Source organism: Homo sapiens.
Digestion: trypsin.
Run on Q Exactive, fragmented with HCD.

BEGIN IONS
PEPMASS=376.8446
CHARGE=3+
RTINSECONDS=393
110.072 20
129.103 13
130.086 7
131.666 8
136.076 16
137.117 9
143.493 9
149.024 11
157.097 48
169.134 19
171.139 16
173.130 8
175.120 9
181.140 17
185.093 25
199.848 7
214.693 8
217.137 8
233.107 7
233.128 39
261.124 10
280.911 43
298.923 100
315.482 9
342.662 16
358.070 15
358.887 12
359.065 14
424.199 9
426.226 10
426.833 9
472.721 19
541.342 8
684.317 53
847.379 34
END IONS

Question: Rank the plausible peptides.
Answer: PSPYGSNHNR
Confidence: secure
Also possible: none close

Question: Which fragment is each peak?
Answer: [(684.317, "y6"), (157.097, "a2"), (847.379, "y7"), (185.093, "b2"), (110.072, "imm. H"), (472.721, "y8^2"), (342.662, "y6^2"), (136.076, "imm. Y"), (426.226, "y3"), (315.482, "y8^3"), (424.199, "y7^2"), (175.120, "y1")]